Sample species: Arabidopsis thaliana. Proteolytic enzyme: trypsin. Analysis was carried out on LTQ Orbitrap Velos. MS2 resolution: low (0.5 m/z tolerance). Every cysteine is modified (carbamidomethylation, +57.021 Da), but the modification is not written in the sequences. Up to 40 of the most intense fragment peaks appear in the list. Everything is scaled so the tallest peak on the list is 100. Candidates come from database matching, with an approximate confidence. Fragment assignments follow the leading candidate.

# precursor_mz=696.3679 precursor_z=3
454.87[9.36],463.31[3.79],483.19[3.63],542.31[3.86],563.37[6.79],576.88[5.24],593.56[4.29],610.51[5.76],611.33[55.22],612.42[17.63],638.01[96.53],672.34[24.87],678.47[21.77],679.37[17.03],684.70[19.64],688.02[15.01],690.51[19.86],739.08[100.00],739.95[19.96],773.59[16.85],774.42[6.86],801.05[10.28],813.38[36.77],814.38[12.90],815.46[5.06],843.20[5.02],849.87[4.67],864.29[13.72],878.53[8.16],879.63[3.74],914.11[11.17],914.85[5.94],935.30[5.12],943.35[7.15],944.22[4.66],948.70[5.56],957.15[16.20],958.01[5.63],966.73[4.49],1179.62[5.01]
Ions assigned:
  611.33 y4
  813.38 y6 +SD
  1179.62 y10
  773.59 y13(2+) +PIR
  542.31 b6
  483.19 b10(2+)
  638.01 b13(2+) +PPD
  739.08 b15(2+) +SD
  864.29 b17(2+) +HI
  957.15 b18(2+) +W
  672.34 b14-18(2+)
  454.87 b9(2+) or b14(3+)
  690.51 parent-18(3+)
  612.42 y4 isotope
  814.38 y6 isotope
Best match: GSVAARPIRGPPDSDHIWR
P(correct): 90%
Precursor mass error: -0.1 ppm; Matched intensity: 67%; Bonds covered: 7 of 18; Precursor neutral mass: 2086.082 Da; Stretches of unproven order: G1-R6, P7-R9, P11-D13, S14-D15, H16-I17